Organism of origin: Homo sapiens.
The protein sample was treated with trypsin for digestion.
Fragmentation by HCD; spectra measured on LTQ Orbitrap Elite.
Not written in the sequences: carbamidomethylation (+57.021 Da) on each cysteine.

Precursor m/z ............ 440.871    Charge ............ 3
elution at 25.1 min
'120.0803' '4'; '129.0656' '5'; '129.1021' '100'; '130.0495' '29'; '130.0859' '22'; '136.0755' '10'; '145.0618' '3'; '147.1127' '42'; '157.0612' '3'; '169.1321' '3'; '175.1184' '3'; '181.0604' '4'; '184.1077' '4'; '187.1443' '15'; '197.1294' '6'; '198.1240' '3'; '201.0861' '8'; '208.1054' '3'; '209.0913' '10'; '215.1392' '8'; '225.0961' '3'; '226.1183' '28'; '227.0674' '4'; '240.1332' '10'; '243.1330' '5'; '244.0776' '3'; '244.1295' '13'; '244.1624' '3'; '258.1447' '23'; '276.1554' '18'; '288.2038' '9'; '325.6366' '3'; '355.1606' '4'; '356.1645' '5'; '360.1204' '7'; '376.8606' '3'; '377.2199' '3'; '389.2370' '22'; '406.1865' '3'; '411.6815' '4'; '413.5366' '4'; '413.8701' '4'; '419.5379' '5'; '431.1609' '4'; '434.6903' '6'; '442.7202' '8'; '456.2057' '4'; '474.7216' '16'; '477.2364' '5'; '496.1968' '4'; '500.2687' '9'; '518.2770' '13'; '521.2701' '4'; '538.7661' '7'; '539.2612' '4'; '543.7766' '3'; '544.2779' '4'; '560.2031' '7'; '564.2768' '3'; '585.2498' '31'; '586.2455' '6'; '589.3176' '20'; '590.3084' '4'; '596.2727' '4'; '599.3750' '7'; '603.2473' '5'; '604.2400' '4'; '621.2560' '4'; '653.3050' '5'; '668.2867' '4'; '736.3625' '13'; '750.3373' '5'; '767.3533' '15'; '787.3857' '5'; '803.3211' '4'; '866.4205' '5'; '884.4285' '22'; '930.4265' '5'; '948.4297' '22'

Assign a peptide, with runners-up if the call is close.
(+42.01)-SDKPDM(+15.99)AEIEK, 0.99

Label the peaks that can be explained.
y1-H2O = 129.1021; y1 = 147.1127; b5 = 585.2498; b1 = 130.0495; y2-H2O = 258.1447; y8 = 948.4297; y8-CH4SO = 884.4285; y3 = 389.2370; y1-NH3 = 130.0859; y5 = 589.3176; y2 = 276.1554; y8 2+ = 474.7216; y4 = 518.2770; y6 = 736.3625; int(DK) = 244.1295; y4-H2O = 500.2687; y8-CH4SO 2+ = 442.7202; int(AE) = 201.0861; int(EI-CO) = 215.1392; y9 2+ = 538.7661; int(PDM(+15.99)) = 360.1204; int(PDM(+15.99)AE) = 560.2031; int(EI) = 243.1330; y8-H2O = 930.4265; p-CH4SO 3+ = 419.5379; y7-CH4SO = 787.3857; b7 = 803.3211; int(DKPD) = 456.2057; b3-H2O = 355.1606; int(PDM(+15.99)A) = 431.1609; b6-CH4SO = 668.2867; b2-H2O = 227.0674; y10 2+ = 596.2727; y10-CH4SO 2+ = 564.2768

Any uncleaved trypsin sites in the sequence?
No missed cleavages.

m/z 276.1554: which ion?
m/z 276.1554 is assigned as y2, that is, the last 2 residues (EK), charge 1+.